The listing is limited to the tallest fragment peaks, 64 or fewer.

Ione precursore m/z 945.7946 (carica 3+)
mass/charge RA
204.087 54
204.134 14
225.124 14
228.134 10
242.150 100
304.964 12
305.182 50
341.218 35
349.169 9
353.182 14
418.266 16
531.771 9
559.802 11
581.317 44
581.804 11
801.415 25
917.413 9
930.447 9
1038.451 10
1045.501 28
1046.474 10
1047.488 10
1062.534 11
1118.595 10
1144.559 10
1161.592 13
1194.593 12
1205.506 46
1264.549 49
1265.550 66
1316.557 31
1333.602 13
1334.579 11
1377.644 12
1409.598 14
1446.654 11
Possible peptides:
1. VKASGNK[Carbamyl]YGNVVELQC[Carbamidomethyl]DEGYYLTGK (0.25)
2. VK[Carbamyl]ASGNKYGNVVELQC[Carbamidomethyl]DEGYYLTGK (0.15)
Neutral mass: 2834.362 Da
What each peak is (top candidate):
| m/z | ion |
|---|---|
| 204.134 | y(2) |
| 305.182 | y(3) |
| 418.266 | y(4) |
| 801.415 | y(7) |
| 930.447 | y(8) |
| 1205.506 | y(10) |
| 1446.654 | y(12) |
| 1062.534 | b(10) |
| 531.771 | b(10)++ |
| 1161.592 | b(11) |
| 1046.474 | b(19)++ |
| 1316.557 | y(11)-NH3 |
| 1144.559 | b(11)-NH3 |

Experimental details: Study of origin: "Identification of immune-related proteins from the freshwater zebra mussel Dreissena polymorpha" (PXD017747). Biological source: Dreissena polymorpha. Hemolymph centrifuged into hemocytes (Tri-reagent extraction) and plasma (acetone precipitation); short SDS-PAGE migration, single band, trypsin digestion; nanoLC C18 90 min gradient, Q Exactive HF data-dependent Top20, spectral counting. Digested with trypsin. Instrument | Q Exactive HF.